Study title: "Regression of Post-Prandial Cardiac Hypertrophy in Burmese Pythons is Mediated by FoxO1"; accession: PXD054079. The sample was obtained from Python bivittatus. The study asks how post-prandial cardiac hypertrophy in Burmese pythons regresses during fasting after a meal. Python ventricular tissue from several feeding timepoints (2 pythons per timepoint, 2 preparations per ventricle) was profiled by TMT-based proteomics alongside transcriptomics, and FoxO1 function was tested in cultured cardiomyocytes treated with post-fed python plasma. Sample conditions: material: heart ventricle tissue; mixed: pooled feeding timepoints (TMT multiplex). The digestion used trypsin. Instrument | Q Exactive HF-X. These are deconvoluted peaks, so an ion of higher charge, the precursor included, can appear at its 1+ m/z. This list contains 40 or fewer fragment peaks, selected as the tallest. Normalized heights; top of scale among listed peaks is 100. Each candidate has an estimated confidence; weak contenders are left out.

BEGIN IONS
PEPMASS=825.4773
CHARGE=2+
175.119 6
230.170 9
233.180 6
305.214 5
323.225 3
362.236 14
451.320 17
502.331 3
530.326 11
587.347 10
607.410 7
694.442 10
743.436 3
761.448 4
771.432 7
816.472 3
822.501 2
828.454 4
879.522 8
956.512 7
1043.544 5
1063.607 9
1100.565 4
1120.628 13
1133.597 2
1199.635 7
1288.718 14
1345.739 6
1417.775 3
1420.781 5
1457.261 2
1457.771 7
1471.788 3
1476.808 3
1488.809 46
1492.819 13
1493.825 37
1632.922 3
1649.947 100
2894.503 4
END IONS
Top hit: [TMTpro]-GPAGP[Oxidation]AGQSGVK[TMTpro]
Confidence: more likely than not
Annotation:
y1 +K[TMTpro]: 451.320
y3 +GV: 607.410
y4 +S: 694.442
y5 +Q: 822.501
y6 +G: 879.522
y8 +P[Oxidation]A: 1063.607
y9 +G: 1120.628
y11 +PA: 1288.718
b1 +[TMTpro]-G: 362.236
b3 +PA: 530.326
b4 +G: 587.347
b6 +P[Oxidation]A: 771.432
b7 +G: 828.454
b8 +Q: 956.512
b9 +S: 1043.544
b10 +G: 1100.565
b11 +V: 1199.635
a3: 502.331
a6: 743.436
prec-18^2: 816.472
prec: 1649.947
tag ion: 305.214